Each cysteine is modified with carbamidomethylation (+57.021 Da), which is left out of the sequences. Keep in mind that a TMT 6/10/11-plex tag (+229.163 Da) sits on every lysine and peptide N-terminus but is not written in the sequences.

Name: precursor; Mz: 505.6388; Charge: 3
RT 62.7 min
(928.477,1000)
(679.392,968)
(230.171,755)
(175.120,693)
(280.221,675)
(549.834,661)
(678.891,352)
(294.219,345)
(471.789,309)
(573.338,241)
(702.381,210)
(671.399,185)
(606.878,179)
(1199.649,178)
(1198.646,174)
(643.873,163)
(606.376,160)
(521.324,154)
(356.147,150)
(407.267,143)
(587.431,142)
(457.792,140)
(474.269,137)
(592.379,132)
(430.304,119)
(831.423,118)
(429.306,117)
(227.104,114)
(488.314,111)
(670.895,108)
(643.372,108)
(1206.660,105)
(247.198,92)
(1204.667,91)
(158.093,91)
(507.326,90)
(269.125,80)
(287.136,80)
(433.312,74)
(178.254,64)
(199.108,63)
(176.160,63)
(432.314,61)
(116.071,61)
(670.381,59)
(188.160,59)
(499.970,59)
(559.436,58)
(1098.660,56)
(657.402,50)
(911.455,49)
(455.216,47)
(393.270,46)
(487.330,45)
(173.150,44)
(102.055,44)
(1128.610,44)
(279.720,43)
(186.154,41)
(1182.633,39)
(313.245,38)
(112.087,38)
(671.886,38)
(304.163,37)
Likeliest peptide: KPEEVGLER
Estimated confidence: very strong
Alternatives: none found
Modified residues: only the fixed ones
Theoretical neutral mass: 1513.8870 Da
Error: +5.0 ppm
Intensity explained: 56%
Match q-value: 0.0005
Source protein: Homocitrate synthase (Dhaf_1522, B8FP49)
Protein positions: 305-313
Species: Desulfitobacterium hafniense
Precursor neutral mass: 1513.895 Da
Peptide ends: one end was not made by the enzyme
Stretches of unproven order: none
What each peak is: 102.06 [immonium E], 112.09 [immonium R-NH3], 158.09 [y1-NH3], 175.12 [y1], 199.11 [int. PE-CO], 227.10 [int. PE], 230.17 [intact tag], 287.14 [y2-NH3], 294.22 [b1²⁺], 304.16 [y2], 356.15 [int. PEE], 407.27 [b3²⁺], 455.22 [int. PEEV], 471.79 [b4²⁺], 474.27 [y4], 521.32 [b5²⁺], 549.83 [b6²⁺], 559.44 [a1], 573.34 [y5], 587.43 [b1], 606.38 [b7²⁺], 606.88 [b7²⁺ iso1], 670.90 [b8²⁺], 702.38 [y6], 831.42 [y7], 911.46 [y8-NH3], 928.48 [y8], 1098.66 [b6]

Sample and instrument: The sample was obtained from Desulfitobacterium hafniense DCB-2. Sample details: strain: DCB-2; material: cells; extract: OFF-Gel peptide fraction; fraction: 03. Digest: trypsin. How were the spectra acquired? On Orbitrap Fusion Lumos, using HCD.